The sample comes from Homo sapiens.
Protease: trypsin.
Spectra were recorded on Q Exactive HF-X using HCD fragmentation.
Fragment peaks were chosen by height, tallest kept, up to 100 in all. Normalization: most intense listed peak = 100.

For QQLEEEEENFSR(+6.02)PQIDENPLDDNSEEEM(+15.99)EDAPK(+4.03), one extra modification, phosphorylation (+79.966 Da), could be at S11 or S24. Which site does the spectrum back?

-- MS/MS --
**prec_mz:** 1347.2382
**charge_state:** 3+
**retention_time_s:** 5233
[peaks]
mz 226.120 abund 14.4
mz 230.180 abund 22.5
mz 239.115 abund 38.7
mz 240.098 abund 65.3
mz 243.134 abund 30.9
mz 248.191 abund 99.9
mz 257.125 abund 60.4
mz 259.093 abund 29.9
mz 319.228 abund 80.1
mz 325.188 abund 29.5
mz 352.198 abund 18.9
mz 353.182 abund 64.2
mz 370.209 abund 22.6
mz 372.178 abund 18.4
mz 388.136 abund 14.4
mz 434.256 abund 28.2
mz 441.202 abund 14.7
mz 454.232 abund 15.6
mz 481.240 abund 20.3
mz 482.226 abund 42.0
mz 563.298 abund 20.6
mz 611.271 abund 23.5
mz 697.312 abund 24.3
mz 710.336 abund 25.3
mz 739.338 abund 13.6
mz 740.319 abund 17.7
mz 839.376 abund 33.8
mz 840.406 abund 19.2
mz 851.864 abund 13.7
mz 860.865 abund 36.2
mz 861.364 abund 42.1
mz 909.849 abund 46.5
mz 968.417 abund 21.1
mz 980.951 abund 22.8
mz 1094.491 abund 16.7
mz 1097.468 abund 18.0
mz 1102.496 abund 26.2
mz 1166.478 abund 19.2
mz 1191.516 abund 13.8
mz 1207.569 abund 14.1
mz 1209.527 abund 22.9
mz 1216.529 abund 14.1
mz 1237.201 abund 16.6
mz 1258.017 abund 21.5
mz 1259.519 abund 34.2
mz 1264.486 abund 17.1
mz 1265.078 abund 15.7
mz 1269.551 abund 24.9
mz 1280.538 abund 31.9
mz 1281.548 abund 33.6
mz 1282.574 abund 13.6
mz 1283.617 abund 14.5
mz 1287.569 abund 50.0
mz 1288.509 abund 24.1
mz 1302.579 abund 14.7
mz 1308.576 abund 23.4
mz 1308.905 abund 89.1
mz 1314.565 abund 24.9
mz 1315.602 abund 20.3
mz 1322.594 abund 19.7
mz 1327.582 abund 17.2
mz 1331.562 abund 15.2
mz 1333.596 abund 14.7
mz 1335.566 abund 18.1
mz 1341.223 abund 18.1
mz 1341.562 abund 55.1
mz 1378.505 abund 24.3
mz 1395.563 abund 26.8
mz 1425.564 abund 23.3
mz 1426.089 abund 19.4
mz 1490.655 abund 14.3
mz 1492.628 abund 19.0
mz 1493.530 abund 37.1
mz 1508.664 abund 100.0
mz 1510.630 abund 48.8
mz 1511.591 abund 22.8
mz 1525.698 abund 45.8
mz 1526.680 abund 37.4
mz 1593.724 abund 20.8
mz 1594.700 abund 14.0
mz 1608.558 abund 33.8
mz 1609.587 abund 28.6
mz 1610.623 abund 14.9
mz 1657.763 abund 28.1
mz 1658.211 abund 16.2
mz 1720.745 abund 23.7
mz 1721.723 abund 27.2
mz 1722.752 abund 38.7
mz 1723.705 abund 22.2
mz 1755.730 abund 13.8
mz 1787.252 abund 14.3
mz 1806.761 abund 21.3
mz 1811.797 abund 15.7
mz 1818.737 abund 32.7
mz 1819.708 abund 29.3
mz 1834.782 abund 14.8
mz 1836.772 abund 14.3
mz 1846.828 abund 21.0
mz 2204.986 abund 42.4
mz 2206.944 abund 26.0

There is a fit between y15^2+ at 909.849, y12 at 1493.530 and b12 at 1525.698 and S24, and none between y15^2+ at 909.849, y12 at 1493.530 and b12 at 1525.698 and S11. S24 bears the modification, and the peptide is QQLEEEEENFSR(+6.02)PQIDENPLDDNS(+79.97)EEEM(+15.99)EDAPK(+4.03).

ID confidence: 0.99
Peaks accounted for: b12-17 1508.664, y2 248.191, y3 319.228, b2-17 240.098, b3-17 353.182, b2 257.125, parent-17^3+ 1341.562, y15^2+ 909.849, b12 1525.698, b18-17 2204.986, y15-98^2+ 13C 861.364, b4-17 482.226, b2-18 239.115, y12 1493.530, y15-98^2+ 860.865, b10-17 1259.519, y7 839.376, y13 1608.558, y11-98 13C 1281.548, y11-98 1280.538, int LE 243.134, int EE 259.093, int NPL 325.188, y4 434.256, y12-98 1395.563, b18-18^2+ 1102.496, y6 710.336, parent-98^3+ 1314.565, y11 1378.505, int PQIDEN 697.312, b5-17 611.271, b16-18^2+ 980.951, b3 370.209, y2-18 230.180, y21^2+ 1258.017, y8 968.417, y5 563.298, b4-18 481.240, b22-18^2+ 1322.594, y10-98 1166.478, b3-18 352.198, int LEE 372.178, parent-18^3+ 1341.223, y9 1097.468, b21-18^2+ 1265.078, int PQID 454.232, y23-98^2+ 1333.596, int PLDD 441.202, int EEE 388.136, int PQ 226.120, b20-18^2+ 1207.569